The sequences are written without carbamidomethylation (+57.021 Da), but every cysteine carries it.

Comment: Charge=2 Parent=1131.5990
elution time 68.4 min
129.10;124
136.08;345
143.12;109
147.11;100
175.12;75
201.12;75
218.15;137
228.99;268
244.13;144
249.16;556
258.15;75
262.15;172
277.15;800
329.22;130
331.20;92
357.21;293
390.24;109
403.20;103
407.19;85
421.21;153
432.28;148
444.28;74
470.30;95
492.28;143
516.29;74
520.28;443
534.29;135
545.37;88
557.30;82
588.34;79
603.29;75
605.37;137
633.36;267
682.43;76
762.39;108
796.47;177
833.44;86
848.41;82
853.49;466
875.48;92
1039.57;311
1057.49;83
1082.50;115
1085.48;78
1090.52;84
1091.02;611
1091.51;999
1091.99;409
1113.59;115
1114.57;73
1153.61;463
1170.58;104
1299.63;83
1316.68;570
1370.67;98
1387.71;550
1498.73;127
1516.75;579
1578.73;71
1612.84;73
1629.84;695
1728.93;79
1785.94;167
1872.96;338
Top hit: IYISGVLEAYNWGGGHLTLAK
Probability correct: 0.99
Lower-ranked matches: none
PTMs: none; Chemical formula: C106H160N26O29; Calculated mass: 2261.1845 Da; Mass error: -0.4 ppm; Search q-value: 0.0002; Measured neutral mass: 2261.183 Da
Peak assignments:
129.10;124 <y1-H2O>
136.08;345 <imm. Y>
143.12;109 <unassigned>
147.11;100 <y1>
175.12;75 <unassigned>
201.12;75 <y2-NH3>
218.15;137 <y2>
228.99;268 <unassigned>
244.13;144 <int. SGV>
249.16;556 <a2>
258.15;75 <int. ISG>
262.15;172 <unassigned>
277.15;800 <b2>
329.22;130 <unassigned>
331.20;92 <unassigned>
357.21;293 <int. ISGV>
390.24;109 <b3>
403.20;103 <unassigned>
407.19;85 <unassigned>
421.21;153 <int. YISG>
432.28;148 <y4>
444.28;74 <unassigned>
470.30;95 <unassigned>
492.28;143 <unassigned>
516.29;74 <b5-H2O>
520.28;443 <unassigned>
534.29;135 <b5>
545.37;88 <y5>
557.30;82 <unassigned>
588.34;79 <unassigned>
603.29;75 <unassigned>
605.37;137 <unassigned>
633.36;267 <b6>
682.43;76 <y6>
762.39;108 <unassigned>
796.47;177 <y8>
833.44;86 <unassigned>
848.41;82 <unassigned>
853.49;466 <y9>
875.48;92 <b8>
1039.57;311 <y10>
1057.49;83 <unassigned>
1082.50;115 <unassigned>
1085.48;78 <unassigned>
1090.52;84 <unassigned>
1091.02;611 <unassigned>
1091.51;999 <unassigned>
1091.99;409 <unassigned>
1113.59;115 <unassigned>
1114.57;73 <unassigned>
1153.61;463 <y11>
1170.58;104 <unassigned>
1299.63;83 <unassigned>
1316.68;570 <y12>
1370.67;98 <y13-NH3>
1387.71;550 <y13>
1498.73;127 <unassigned>
1516.75;579 <y14>
1578.73;71 <unassigned>
1612.84;73 <unassigned>
1629.84;695 <y15>
1728.93;79 <unassigned>
1785.94;167 <y17>
1872.96;338 <y18>

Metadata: Conditions of this sample: organism: Metallosphaera javensis and Candidatus Micrarchaeota ARM-1; material: whole cells; treatment: co-culture with symbiont ARM-1. Cleaved with trypsin. Mass spectrometer Orbitrap Exploris 480, fragmentation HCD.